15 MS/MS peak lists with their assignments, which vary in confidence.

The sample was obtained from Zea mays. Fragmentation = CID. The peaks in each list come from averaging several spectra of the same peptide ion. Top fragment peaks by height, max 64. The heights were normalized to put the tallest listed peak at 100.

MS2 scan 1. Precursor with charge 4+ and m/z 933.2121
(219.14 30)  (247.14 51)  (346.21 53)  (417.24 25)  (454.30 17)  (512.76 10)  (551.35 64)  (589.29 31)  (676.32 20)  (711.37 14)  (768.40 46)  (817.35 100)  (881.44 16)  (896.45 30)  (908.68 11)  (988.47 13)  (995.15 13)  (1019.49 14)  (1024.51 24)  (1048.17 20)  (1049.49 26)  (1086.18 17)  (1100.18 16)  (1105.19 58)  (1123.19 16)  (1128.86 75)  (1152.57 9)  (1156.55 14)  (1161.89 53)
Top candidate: VFVAGDSAGGNVC(+57.02)HYLAIHPDVVQAQQQGC(+57.02)PPPLK
P(correct): 90%
Modified residues: carbamidomethylation on C13 and carbamidomethylation on C30
Formula: C164H253N47O49S2
Explained intensity: 74%
Identified fragments:
(219.14 30) [a2]  (247.14 51) [b2]  (346.21 53) [b3]  (417.24 25) [b4]  (454.30 17) [y4]  (512.76 10) [y9++]  (551.35 64) [y5]  (589.29 31) [b6]  (676.32 20) [b7]  (711.37 14) [y6]  (768.40 46) [y7]  (817.35 100) [unknown]  (881.44 16) [y16++]  (896.45 30) [y8]  (908.68 11) [unknown]  (988.47 13) [unknown]  (995.15 13) [y27+++]  (1019.49 14) [unknown]  (1024.51 24) [y9]  (1048.17 20) [unknown]  (1049.49 26) [unknown]  (1086.18 17) [y30+++]  (1100.18 16) [unknown]  (1105.19 58) [y31+++]  (1123.19 16) [unknown]  (1128.86 75) [y32+++]  (1152.57 9) [y10]  (1156.55 14) [unknown]  (1161.89 53) [y33+++]

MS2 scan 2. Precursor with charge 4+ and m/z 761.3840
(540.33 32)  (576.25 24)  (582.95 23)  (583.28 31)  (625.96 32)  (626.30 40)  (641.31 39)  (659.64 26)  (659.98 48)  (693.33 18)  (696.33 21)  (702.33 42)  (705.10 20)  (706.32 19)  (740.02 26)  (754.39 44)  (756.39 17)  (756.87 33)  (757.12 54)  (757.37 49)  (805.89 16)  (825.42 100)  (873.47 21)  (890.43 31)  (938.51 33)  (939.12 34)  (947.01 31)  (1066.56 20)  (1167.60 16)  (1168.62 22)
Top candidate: VQFHQDQMHFLVVHETQIAIYETTK
P(correct): 90%
Modified residues: none
Formula: C138H208N36O40S
Explained intensity: 78%
Identified fragments:
(540.33 32) [unknown]  (576.25 24) [b9++]  (582.95 23) [b14+++]  (583.28 31) [b14+++ M+1]  (625.96 32) [b15+++]  (626.30 40) [b15+++ M+1]  (641.31 39) [y5]  (659.64 26) [b16+++]  (659.98 48) [b16+++ M+1]  (693.33 18) [unknown]  (696.33 21) [unknown]  (702.33 42) [b17+++]  (705.10 20) [unknown]  (706.32 19) [b11++]  (740.02 26) [b18+++]  (754.39 44) [y6]  (756.39 17) [unknown]  (756.87 33) [prec-H2O++++]  (757.12 54) [prec-NH3++++]  (757.37 49) [prec-NH3++++ M+1]  (805.89 16) [unknown]  (825.42 100) [y7]  (873.47 21) [unknown]  (890.43 31) [unknown]  (938.51 33) [y8]  (939.12 34) [y23+++]  (947.01 31) [unknown]  (1066.56 20) [y9]  (1167.60 16) [y10]  (1168.62 22) [y10 M+1]

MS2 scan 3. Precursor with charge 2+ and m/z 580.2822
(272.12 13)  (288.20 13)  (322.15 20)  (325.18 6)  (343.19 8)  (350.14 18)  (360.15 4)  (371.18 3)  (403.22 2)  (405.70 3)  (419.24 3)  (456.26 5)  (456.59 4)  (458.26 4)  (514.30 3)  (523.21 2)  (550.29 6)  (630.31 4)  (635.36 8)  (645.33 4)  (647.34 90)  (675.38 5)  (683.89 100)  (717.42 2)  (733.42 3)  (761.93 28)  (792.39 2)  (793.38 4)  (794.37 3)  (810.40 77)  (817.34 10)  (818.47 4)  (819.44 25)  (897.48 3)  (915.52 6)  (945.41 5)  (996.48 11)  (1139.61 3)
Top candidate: YWYPFDIR
P(correct): 99%
Modified residues: none
Formula: C59H74N12O13
Explained intensity: 51%
Identified fragments:
(272.12 13) [unknown]  (288.20 13) [y2]  (322.15 20) [a2]  (325.18 6) [unknown]  (343.19 8) [unknown]  (350.14 18) [b2]  (360.15 4) [int(PFD)]  (371.18 3) [unknown]  (403.22 2) [y3]  (405.70 3) [y6++]  (419.24 3) [unknown]  (456.26 5) [unknown]  (456.59 4) [unknown]  (458.26 4) [unknown]  (514.30 3) [unknown]  (523.21 2) [int(YPFD)]  (550.29 6) [y4]  (630.31 4) [y5-NH3]  (635.36 8) [unknown]  (645.33 4) [unknown]  (647.34 90) [y5]  (675.38 5) [unknown]  (683.89 100) [unknown]  (717.42 2) [unknown]  (733.42 3) [unknown]  (761.93 28) [unknown]  (792.39 2) [y6-H2O]  (793.38 4) [y6-NH3]  (794.37 3) [y6-NH3 M+1]  (810.40 77) [y6]  (817.34 10) [unknown]  (818.47 4) [unknown]  (819.44 25) [unknown]  (897.48 3) [unknown]  (915.52 6) [unknown]  (945.41 5) [unknown]  (996.48 11) [y7]  (1139.61 3) [unknown]

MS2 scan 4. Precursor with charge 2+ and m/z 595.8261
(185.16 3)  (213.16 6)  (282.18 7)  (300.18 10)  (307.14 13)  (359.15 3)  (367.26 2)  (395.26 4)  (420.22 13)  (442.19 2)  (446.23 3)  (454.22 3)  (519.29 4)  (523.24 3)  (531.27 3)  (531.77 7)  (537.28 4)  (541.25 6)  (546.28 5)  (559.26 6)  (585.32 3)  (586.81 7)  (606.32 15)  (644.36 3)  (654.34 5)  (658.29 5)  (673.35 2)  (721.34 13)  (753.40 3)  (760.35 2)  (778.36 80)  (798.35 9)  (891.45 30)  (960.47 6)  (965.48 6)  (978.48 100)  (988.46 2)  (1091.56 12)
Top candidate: VLSLGDSVIC(+57.02)K
P(correct): 99%
Modified residues: carbamidomethylation on C10
Formula: C51H91N13O17S
Explained intensity: 86%
Identified fragments:
(185.16 3) [a2]  (213.16 6) [b2]  (282.18 7) [b3-H2O]  (300.18 10) [b3]  (307.14 13) [y2]  (359.15 3) [int(GDSV)]  (367.26 2) [unknown]  (395.26 4) [b4-H2O]  (420.22 13) [y3]  (442.19 2) [unknown]  (446.23 3) [y8++]  (454.22 3) [unknown]  (519.29 4) [y4]  (523.24 3) [unknown]  (531.27 3) [unknown]  (531.77 7) [unknown]  (537.28 4) [y10-H2O++]  (541.25 6) [unknown]  (546.28 5) [y10++]  (559.26 6) [unknown]  (585.32 3) [b6]  (586.81 7) [prec-H2O++]  (606.32 15) [y5]  (644.36 3) [unknown]  (654.34 5) [b7-H2O]  (658.29 5) [unknown]  (673.35 2) [unknown]  (721.34 13) [y6]  (753.40 3) [b8-H2O]  (760.35 2) [y7-H2O]  (778.36 80) [y7]  (798.35 9) [unknown]  (891.45 30) [y8]  (960.47 6) [y9-H2O]  (965.48 6) [unknown]  (978.48 100) [y9]  (988.46 2) [unknown]  (1091.56 12) [y10]

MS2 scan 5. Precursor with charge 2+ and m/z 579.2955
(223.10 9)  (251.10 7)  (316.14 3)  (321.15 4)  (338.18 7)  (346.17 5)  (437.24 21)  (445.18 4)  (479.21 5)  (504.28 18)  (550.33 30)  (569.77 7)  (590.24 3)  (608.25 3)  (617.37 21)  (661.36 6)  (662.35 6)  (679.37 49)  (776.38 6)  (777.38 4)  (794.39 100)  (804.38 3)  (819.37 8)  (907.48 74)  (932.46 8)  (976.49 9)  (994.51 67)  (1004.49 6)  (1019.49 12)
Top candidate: YSLDEIVYR
P(correct): 99%
Modified residues: none
Formula: C53H80N12O17
Explained intensity: 82%
Identified fragments:
(223.10 9) [a2]  (251.10 7) [b2]  (316.14 3) [int(SLD)]  (321.15 4) [y2-NH3]  (338.18 7) [y2]  (346.17 5) [b3-H2O]  (437.24 21) [y3]  (445.18 4) [int(SLDE)]  (479.21 5) [b4]  (504.28 18) [unknown]  (550.33 30) [y4]  (569.77 7) [unknown]  (590.24 3) [b5-H2O]  (608.25 3) [b5]  (617.37 21) [unknown]  (661.36 6) [y5-H2O]  (662.35 6) [unknown]  (679.37 49) [y5]  (776.38 6) [y6-H2O]  (777.38 4) [y6-H2O M+1]  (794.39 100) [y6]  (804.38 3) [unknown]  (819.37 8) [unknown]  (907.48 74) [y7]  (932.46 8) [unknown]  (976.49 9) [y8-H2O]  (994.51 67) [y8]  (1004.49 6) [unknown]  (1019.49 12) [unknown]

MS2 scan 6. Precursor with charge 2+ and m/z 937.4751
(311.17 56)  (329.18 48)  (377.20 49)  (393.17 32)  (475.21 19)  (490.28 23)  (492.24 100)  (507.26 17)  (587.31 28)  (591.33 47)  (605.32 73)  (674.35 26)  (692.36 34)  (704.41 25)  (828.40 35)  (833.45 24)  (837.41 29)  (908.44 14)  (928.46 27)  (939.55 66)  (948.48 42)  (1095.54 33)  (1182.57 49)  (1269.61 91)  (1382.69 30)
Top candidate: VTQYLSSFDEITITEK
P(correct): 99%
Modified residues: none
Formula: C84H132N18O30
Explained intensity: 92%
Identified fragments:
(311.17 56) [b3-H2O]  (329.18 48) [b3]  (377.20 49) [y3]  (393.17 32) [int(TQY)]  (475.21 19) [b4-NH3]  (490.28 23) [y4]  (492.24 100) [b4]  (507.26 17) [unknown]  (587.31 28) [b5-H2O]  (591.33 47) [y5]  (605.32 73) [b5]  (674.35 26) [b6-H2O]  (692.36 34) [b6]  (704.41 25) [y6]  (828.40 35) [y14-H2O++]  (833.45 24) [y7]  (837.41 29) [y14++]  (908.44 14) [b8-H2O]  (928.46 27) [prec-H2O++]  (939.55 66) [unknown]  (948.48 42) [y8]  (1095.54 33) [y9]  (1182.57 49) [y10]  (1269.61 91) [y11]  (1382.69 30) [y12]

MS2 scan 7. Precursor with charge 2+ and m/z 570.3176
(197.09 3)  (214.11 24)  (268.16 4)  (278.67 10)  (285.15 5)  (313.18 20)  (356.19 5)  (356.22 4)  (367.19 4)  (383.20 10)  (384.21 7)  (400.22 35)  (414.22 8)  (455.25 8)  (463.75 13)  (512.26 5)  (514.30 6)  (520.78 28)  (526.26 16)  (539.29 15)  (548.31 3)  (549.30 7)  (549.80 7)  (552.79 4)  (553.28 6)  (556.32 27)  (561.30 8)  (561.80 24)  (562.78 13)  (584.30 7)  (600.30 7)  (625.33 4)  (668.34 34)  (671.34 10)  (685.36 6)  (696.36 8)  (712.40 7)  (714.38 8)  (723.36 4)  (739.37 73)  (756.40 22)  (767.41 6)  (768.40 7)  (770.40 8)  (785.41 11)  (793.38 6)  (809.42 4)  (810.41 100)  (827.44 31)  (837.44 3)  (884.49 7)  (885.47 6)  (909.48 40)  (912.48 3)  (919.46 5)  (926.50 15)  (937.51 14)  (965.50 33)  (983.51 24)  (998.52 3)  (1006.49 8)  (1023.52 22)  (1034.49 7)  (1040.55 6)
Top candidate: VNVAAERPQR
P(correct): 99%
Modified residues: none
Formula: C47H82N18O15
Explained intensity: 75%
Identified fragments:
(197.09 3) [b2-NH3]  (214.11 24) [b2]  (268.16 4) [unknown]  (278.67 10) [unknown]  (285.15 5) [int(NVA)]  (313.18 20) [b3]  (356.19 5) [int(NVAA)]  (356.22 4) [a4]  (367.19 4) [b4-NH3]  (383.20 10) [y3-NH3]  (384.21 7) [b4]  (400.22 35) [y3]  (414.22 8) [y7++]  (455.25 8) [b5]  (463.75 13) [y8++]  (512.26 5) [y9-NH3++]  (514.30 6) [unknown]  (520.78 28) [y9++]  (526.26 16) [unknown]  (539.29 15) [y4-NH3]  (548.31 3) [unknown]  (549.30 7) [unknown]  (549.80 7) [unknown]  (552.79 4) [unknown]  (553.28 6) [unknown]  (556.32 27) [y4]  (561.30 8) [prec-H2O++]  (561.80 24) [prec-NH3++]  (562.78 13) [unknown]  (584.30 7) [b6]  (600.30 7) [unknown]  (625.33 4) [unknown]  (668.34 34) [y5-NH3]  (671.34 10) [unknown]  (685.36 6) [y5]  (696.36 8) [unknown]  (712.40 7) [unknown]  (714.38 8) [unknown]  (723.36 4) [b7-NH3]  (739.37 73) [y6-NH3]  (756.40 22) [y6]  (767.41 6) [unknown]  (768.40 7) [unknown]  (770.40 8) [unknown]  (785.41 11) [unknown]  (793.38 6) [unknown]  (809.42 4) [y7-H2O]  (810.41 100) [y7-NH3]  (827.44 31) [y7]  (837.44 3) [b8]  (884.49 7) [unknown]  (885.47 6) [unknown]  (909.48 40) [y8-NH3]  (912.48 3) [unknown]  (919.46 5) [unknown]  (926.50 15) [y8]  (937.51 14) [a9]  (965.50 33) [b9]  (983.51 24) [unknown]  (998.52 3) [unknown]  (1006.49 8) [unknown]  (1023.52 22) [y9-NH3]  (1034.49 7) [unknown]  (1040.55 6) [y9]

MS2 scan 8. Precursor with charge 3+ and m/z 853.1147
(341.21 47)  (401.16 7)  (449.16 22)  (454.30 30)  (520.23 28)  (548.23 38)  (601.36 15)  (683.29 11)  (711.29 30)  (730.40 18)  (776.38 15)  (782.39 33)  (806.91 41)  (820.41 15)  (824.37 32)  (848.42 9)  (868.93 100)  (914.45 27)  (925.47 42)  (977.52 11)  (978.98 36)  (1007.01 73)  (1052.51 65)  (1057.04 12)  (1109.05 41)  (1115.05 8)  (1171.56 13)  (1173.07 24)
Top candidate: VIQIFESQPSLHSNPAALSEYVK
P(correct): 90%
Modified residues: none
Formula: C116H181N29O36
Explained intensity: 46%
Identified fragments:
(341.21 47) [b3]  (401.16 7) [unknown]  (449.16 22) [unknown]  (454.30 30) [b4]  (520.23 28) [unknown]  (548.23 38) [unknown]  (601.36 15) [b5]  (683.29 11) [unknown]  (711.29 30) [unknown]  (730.40 18) [b6]  (776.38 15) [unknown]  (782.39 33) [b14-NH3++]  (806.91 41) [y15++]  (820.41 15) [unknown]  (824.37 32) [unknown]  (848.42 9) [unknown]  (868.93 100) [unknown]  (914.45 27) [y17++]  (925.47 42) [unknown]  (977.52 11) [y9]  (978.98 36) [y18++]  (1007.01 73) [unknown]  (1052.51 65) [y19++]  (1057.04 12) [unknown]  (1109.05 41) [y20++]  (1115.05 8) [unknown]  (1171.56 13) [unknown]  (1173.07 24) [y21++]

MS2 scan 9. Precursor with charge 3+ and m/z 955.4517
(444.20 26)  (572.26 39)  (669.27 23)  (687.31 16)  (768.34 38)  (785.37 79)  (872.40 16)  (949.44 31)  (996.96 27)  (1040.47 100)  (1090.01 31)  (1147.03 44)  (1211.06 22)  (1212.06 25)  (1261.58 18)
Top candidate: VDQTQNVSGQNAEIVQENNNEAHTPK
P(correct): 60%
Identified fragments:
(444.20 26) [b4]  (572.26 39) [b5]  (669.27 23) [b6-NH3]  (687.31 16) [unknown]  (768.34 38) [b7-NH3]  (785.37 79) [b7]  (872.40 16) [b8]  (949.44 31) [prec-H2O+++]  (996.96 27) [y18++]  (1040.47 100) [y19++]  (1090.01 31) [y20++]  (1147.03 44) [y21++]  (1211.06 22) [y22++]  (1212.06 25) [unknown]  (1261.58 18) [y23++]

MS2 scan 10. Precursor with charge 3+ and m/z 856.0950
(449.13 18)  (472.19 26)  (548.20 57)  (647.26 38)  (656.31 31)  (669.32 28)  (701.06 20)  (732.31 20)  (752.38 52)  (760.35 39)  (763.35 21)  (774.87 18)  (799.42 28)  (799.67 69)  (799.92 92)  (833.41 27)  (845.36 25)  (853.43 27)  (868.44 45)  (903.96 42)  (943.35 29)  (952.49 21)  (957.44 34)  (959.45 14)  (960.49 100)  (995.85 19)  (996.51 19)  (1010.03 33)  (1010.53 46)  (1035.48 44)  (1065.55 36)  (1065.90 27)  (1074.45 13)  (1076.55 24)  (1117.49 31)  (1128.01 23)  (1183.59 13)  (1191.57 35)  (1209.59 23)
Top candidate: VSDDMVLAAAEALAEQVTPEHIEK
P(correct): 90%
Modified residues: none
Formula: C110H180N28O40S
Explained intensity: 44%
Identified fragments:
(449.13 18) [int(SDDM)]  (472.19 26) [unknown]  (548.20 57) [b5]  (647.26 38) [b6]  (656.31 31) [unknown]  (669.32 28) [unknown]  (701.06 20) [unknown]  (732.31 20) [unknown]  (752.38 52) [y6]  (760.35 39) [b7]  (763.35 21) [unknown]  (774.87 18) [unknown]  (799.42 28) [unknown]  (799.67 69) [unknown]  (799.92 92) [unknown]  (833.41 27) [unknown]  (845.36 25) [unknown]  (853.43 27) [y7]  (868.44 45) [y16++]  (903.96 42) [y17++]  (943.35 29) [unknown]  (952.49 21) [y8]  (957.44 34) [unknown]  (959.45 14) [unknown]  (960.49 100) [y18++]  (995.85 19) [unknown]  (996.51 19) [unknown]  (1010.03 33) [y19++]  (1010.53 46) [y19++ M+1]  (1035.48 44) [unknown]  (1065.55 36) [unknown]  (1065.90 27) [unknown]  (1074.45 13) [unknown]  (1076.55 24) [unknown]  (1117.49 31) [unknown]  (1128.01 23) [unknown]  (1183.59 13) [unknown]  (1191.57 35) [y10-H2O]  (1209.59 23) [y10]

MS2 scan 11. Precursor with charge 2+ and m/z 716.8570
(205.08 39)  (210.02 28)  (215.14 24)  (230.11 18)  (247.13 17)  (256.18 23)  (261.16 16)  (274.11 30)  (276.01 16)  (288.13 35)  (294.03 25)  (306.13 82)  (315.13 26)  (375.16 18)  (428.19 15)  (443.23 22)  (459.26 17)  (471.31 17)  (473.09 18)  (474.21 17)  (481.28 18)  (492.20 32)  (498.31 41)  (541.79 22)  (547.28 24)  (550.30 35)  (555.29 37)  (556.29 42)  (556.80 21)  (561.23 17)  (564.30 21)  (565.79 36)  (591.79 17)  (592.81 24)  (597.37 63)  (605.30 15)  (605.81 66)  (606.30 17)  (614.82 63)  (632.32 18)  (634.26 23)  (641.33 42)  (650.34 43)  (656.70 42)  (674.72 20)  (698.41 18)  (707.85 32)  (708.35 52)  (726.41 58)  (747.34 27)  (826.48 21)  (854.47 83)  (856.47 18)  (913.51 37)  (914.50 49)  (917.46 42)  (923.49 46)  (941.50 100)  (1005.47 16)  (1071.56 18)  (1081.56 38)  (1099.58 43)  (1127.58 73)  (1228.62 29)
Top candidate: VREIVEQSWTAD
P(correct): 99%
Modified residues: none
Formula: C62H97N17O22
Explained intensity: 62%
Identified fragments:
(205.08 39) [y2]  (210.02 28) [unknown]  (215.14 24) [unknown]  (230.11 18) [unknown]  (247.13 17) [unknown]  (256.18 23) [b2]  (261.16 16) [unknown]  (274.11 30) [int(SW)]  (276.01 16) [unknown]  (288.13 35) [int(WT)]  (294.03 25) [unknown]  (306.13 82) [y3]  (315.13 26) [unknown]  (375.16 18) [int(SWT)]  (428.19 15) [unknown]  (443.23 22) [unknown]  (459.26 17) [unknown]  (471.31 17) [unknown]  (473.09 18) [unknown]  (474.21 17) [y4-H2O]  (481.28 18) [b4-NH3]  (492.20 32) [y4]  (498.31 41) [b4]  (541.79 22) [unknown]  (547.28 24) [unknown]  (550.30 35) [unknown]  (555.29 37) [b9-H2O++]  (556.29 42) [unknown]  (556.80 21) [unknown]  (561.23 17) [y5-H2O]  (564.30 21) [b9++]  (565.79 36) [unknown]  (591.79 17) [unknown]  (592.81 24) [unknown]  (597.37 63) [b5]  (605.30 15) [unknown]  (605.81 66) [b10-H2O++]  (606.30 17) [b10-NH3++]  (614.82 63) [b10++]  (632.32 18) [unknown]  (634.26 23) [unknown]  (641.33 42) [b11-H2O++]  (650.34 43) [b11++]  (656.70 42) [unknown]  (674.72 20) [unknown]  (698.41 18) [a6]  (707.85 32) [prec-H2O++]  (708.35 52) [prec-NH3++]  (726.41 58) [b6]  (747.34 27) [unknown]  (826.48 21) [a7]  (854.47 83) [b7]  (856.47 18) [unknown]  (913.51 37) [a8]  (914.50 49) [unknown]  (917.46 42) [unknown]  (923.49 46) [b8-H2O]  (941.50 100) [b8]  (1005.47 16) [unknown]  (1071.56 18) [unknown]  (1081.56 38) [unknown]  (1099.58 43) [a9]  (1127.58 73) [b9]  (1228.62 29) [b10]

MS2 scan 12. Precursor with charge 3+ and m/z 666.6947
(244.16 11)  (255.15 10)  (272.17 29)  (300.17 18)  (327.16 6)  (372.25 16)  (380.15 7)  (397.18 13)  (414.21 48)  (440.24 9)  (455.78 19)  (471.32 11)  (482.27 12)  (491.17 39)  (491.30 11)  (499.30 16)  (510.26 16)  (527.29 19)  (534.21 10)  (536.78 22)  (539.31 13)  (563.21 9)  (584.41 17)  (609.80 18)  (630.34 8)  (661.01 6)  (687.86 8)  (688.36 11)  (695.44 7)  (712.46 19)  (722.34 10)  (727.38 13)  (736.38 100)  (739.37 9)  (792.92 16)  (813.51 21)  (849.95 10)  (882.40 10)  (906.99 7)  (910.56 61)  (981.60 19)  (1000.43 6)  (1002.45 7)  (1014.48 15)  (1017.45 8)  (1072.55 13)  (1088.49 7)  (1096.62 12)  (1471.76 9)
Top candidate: WLNIPDYDAPTQLVKPK
P(correct): 99%
Modified residues: none
Formula: C94H144N22O26
Explained intensity: 83%
Protein: Probable UDP-arabinopyranose mutase 1 (UPTG, P80607)
Identified fragments:
(244.16 11) [y2]  (255.15 10) [unknown]  (272.17 29) [a2]  (300.17 18) [b2]  (327.16 6) [int(PTQ)]  (372.25 16) [y3]  (380.15 7) [unknown]  (397.18 13) [b3-NH3]  (414.21 48) [b3]  (440.24 9) [int(PTQL)]  (455.78 19) [y8++]  (471.32 11) [y4]  (482.27 12) [unknown]  (491.17 39) [int(PDYD)]  (491.30 11) [y9++]  (499.30 16) [a4]  (510.26 16) [b4-NH3]  (527.29 19) [b4]  (534.21 10) [unknown]  (536.78 22) [unknown]  (539.31 13) [int(PTQLV)]  (563.21 9) [unknown]  (584.41 17) [y5]  (609.80 18) [unknown]  (630.34 8) [y11++]  (661.01 6) [prec-NH3+++]  (687.86 8) [y12++]  (688.36 11) [y12++ M+1]  (695.44 7) [y6-NH3]  (712.46 19) [y6]  (722.34 10) [b6-NH3]  (727.38 13) [y13-H2O++]  (736.38 100) [y13++]  (739.37 9) [b6]  (792.92 16) [y14++]  (813.51 21) [y7]  (849.95 10) [y15++]  (882.40 10) [unknown]  (906.99 7) [unknown]  (910.56 61) [y8]  (981.60 19) [y9]  (1000.43 6) [b8-NH3]  (1002.45 7) [unknown]  (1014.48 15) [unknown]  (1017.45 8) [b8]  (1072.55 13) [unknown]  (1088.49 7) [b9]  (1096.62 12) [y10]  (1471.76 9) [y13]

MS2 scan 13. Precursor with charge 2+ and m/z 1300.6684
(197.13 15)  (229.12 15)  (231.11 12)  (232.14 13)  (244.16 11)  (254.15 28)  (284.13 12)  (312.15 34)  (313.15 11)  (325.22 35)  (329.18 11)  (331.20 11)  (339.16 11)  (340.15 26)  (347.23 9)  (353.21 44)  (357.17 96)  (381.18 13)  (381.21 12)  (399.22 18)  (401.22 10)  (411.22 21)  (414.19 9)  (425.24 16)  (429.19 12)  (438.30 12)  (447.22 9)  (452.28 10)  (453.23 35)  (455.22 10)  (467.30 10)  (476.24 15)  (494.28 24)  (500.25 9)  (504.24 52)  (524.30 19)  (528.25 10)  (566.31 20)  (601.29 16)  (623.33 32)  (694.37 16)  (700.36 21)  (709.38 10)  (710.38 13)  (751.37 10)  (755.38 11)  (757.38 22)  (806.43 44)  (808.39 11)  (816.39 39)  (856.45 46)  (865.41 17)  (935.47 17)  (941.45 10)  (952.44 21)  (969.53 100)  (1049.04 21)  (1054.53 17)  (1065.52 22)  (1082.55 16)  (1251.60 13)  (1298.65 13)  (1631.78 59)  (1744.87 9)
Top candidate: VEQFPVGVLPPWWLSGGGAEYVGR
P(correct): 99%
Modified residues: none
Formula: C124H178N30O32
Explained intensity: 60%
Identified fragments:
(197.13 15) [int(PV)]  (229.12 15) [b2]  (231.11 12) [unknown]  (232.14 13) [y2]  (244.16 11) [unknown]  (254.15 28) [int(PVG)]  (284.13 12) [int(PW)]  (312.15 34) [unknown]  (313.15 11) [unknown]  (325.22 35) [unknown]  (329.18 11) [a3]  (331.20 11) [y3]  (339.16 11) [b3-H2O]  (340.15 26) [b3-NH3]  (347.23 9) [unknown]  (353.21 44) [int(PVGV)]  (357.17 96) [b3]  (381.18 13) [int(PPW)]  (381.21 12) [unknown]  (399.22 18) [unknown]  (401.22 10) [int(FPVG)]  (411.22 21) [unknown]  (414.19 9) [unknown]  (425.24 16) [unknown]  (429.19 12) [unknown]  (438.30 12) [unknown]  (447.22 9) [unknown]  (452.28 10) [unknown]  (453.23 35) [unknown]  (455.22 10) [unknown]  (467.30 10) [unknown]  (476.24 15) [a4]  (494.28 24) [int(LPPW)]  (500.25 9) [unknown]  (504.24 52) [b4]  (524.30 19) [unknown]  (528.25 10) [unknown]  (566.31 20) [unknown]  (601.29 16) [b5]  (623.33 32) [unknown]  (694.37 16) [unknown]  (700.36 21) [b6]  (709.38 10) [unknown]  (710.38 13) [unknown]  (751.37 10) [y7]  (755.38 11) [unknown]  (757.38 22) [b7]  (806.43 44) [unknown]  (808.39 11) [y8]  (816.39 39) [y15++]  (856.45 46) [b8]  (865.41 17) [y9]  (935.47 17) [unknown]  (941.45 10) [unknown]  (952.44 21) [y10]  (969.53 100) [b9]  (1049.04 21) [y20++]  (1054.53 17) [unknown]  (1065.52 22) [y11]  (1082.55 16) [unknown]  (1251.60 13) [y12]  (1298.65 13) [unknown]  (1631.78 59) [y15]  (1744.87 9) [y16]

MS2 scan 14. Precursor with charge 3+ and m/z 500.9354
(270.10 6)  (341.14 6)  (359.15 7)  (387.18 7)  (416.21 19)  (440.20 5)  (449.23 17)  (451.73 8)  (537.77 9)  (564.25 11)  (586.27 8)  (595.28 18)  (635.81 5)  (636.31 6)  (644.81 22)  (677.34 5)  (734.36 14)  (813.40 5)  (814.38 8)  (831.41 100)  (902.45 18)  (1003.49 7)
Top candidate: VIVDATAPGLDHHR
P(correct): 99%
Modified residues: none
Formula: C65H105N21O20
Explained intensity: 94%
Identified fragments:
(270.10 6) [unknown]  (341.14 6) [unknown]  (359.15 7) [int(DATA)]  (387.18 7) [int(VDAT)]  (416.21 19) [y7++]  (440.20 5) [unknown]  (449.23 17) [y3]  (451.73 8) [y8++]  (537.77 9) [y10++]  (564.25 11) [y4]  (586.27 8) [y11-H2O++]  (595.28 18) [y11++]  (635.81 5) [y12-H2O++]  (636.31 6) [y12-H2O++ M+1]  (644.81 22) [y12++]  (677.34 5) [y5]  (734.36 14) [y6]  (813.40 5) [y7-H2O]  (814.38 8) [y7-NH3]  (831.41 100) [y7]  (902.45 18) [y8]  (1003.49 7) [y9]

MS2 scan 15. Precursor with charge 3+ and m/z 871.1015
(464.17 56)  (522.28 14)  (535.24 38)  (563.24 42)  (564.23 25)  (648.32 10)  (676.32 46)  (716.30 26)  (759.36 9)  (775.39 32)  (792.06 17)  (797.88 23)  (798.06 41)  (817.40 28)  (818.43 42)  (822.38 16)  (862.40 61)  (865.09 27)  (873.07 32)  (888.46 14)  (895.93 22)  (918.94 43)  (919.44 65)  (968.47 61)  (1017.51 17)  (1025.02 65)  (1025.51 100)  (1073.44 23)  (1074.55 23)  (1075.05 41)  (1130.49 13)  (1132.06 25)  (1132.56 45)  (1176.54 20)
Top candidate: YGQDVLVLESHDRPGGAAHSFDIK
P(correct): 90%
Modified residues: none
Formula: C115H175N33O37
Explained intensity: 79%
Identified fragments:
(464.17 56) [b4]  (522.28 14) [y4]  (535.24 38) [a5]  (563.24 42) [b5]  (564.23 25) [b5 M+1]  (648.32 10) [a6]  (676.32 46) [b6]  (716.30 26) [unknown]  (759.36 9) [unknown]  (775.39 32) [b7]  (792.06 17) [unknown]  (797.88 23) [y15++]  (798.06 41) [unknown]  (817.40 28) [y7]  (818.43 42) [unknown]  (822.38 16) [unknown]  (862.40 61) [b16++]  (865.09 27) [prec-H2O+++]  (873.07 32) [unknown]  (888.46 14) [b8]  (895.93 22) [unknown]  (918.94 43) [y17++]  (919.44 65) [y17++ M+1]  (968.47 61) [y18++]  (1017.51 17) [b9]  (1025.02 65) [y19++]  (1025.51 100) [y19++ M+1]  (1073.44 23) [unknown]  (1074.55 23) [y20++]  (1075.05 41) [y20++ M+1]  (1130.49 13) [unknown]  (1132.06 25) [y21++]  (1132.56 45) [y21++ M+1]  (1176.54 20) [b22++]